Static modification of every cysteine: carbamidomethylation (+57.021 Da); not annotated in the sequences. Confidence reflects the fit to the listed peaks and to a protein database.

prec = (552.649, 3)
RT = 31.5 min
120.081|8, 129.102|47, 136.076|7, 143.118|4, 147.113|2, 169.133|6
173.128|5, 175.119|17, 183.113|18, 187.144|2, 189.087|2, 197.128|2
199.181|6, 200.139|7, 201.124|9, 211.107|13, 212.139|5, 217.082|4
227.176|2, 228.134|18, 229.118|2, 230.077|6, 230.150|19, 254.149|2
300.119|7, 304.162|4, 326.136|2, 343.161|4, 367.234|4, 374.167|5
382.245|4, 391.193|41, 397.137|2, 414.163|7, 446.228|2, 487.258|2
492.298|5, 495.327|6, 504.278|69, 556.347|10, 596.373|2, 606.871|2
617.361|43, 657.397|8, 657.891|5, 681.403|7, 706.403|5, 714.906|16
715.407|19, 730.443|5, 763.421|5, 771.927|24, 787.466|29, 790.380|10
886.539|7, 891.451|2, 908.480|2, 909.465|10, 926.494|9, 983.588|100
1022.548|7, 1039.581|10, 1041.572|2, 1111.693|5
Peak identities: 169.133 -> int PV-28, 173.128 -> int LS-28, 175.119 -> y(1), 183.113 -> int LS-18, 189.087 -> int DT-28, 197.128 -> int PV, 199.181 -> int LL-28, 200.139 -> a(2), 201.124 -> int LS, 211.107 -> b(2)-17, 212.139 -> int TK-18, 217.082 -> int DT, 227.176 -> int LL, 228.134 -> b(2), 230.077 -> int ND, 230.150 -> int TK, 254.149 -> int PVG, 304.162 -> y(2), 326.136 -> b(3)-17, 343.161 -> b(3), 367.234 -> int PVGL, 374.167 -> y(3)-17, 382.245 -> int KPVG, 391.193 -> y(3), 446.228 -> int DTTK, 492.298 -> y(9)^2, 504.278 -> y(4), 556.347 -> y(10)^2, 606.871 -> y(11)^2, 617.361 -> y(5), 657.397 -> y(12)^2, 714.906 -> y(13)^2, 715.407 -> y(13)^2 iso1, 730.443 -> y(6), 763.421 -> y(14)-17^2, 771.927 -> y(14)^2, 787.466 -> y(7), 886.539 -> y(8), 908.480 -> b(9)-18, 909.465 -> b(9)-17, 926.494 -> b(9), 983.588 -> y(9), 1022.548 -> b(10)-17, 1039.581 -> b(10), 1111.693 -> y(10)
Ranked matches:
1) LNDTTKPVGLLLSER | 99%
Modified residues: none
Formula: C72H126N20O24
Cleavages seen: 14 of 14
Source protein: BRCA2 and CDKN1A-interacting protein (BCCIP, Q9P287)
Position in protein: 169-183
Protein's organism: Homo sapiens
Precursor neutral mass: 1654.925 Da
Residues whose order the peaks leave open: none

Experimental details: This one is from Homo sapiens. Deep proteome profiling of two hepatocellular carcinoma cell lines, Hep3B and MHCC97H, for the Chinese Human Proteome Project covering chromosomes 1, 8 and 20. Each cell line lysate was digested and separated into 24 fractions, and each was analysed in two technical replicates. Conditions of this sample: run type: fraction series; strain: Hep3B; material: cells; health: hepatocellular carcinoma; method: Q Exactive, data-dependent LC-MS/MS; fraction: fraction 9. Method used for fragmentation: HCD.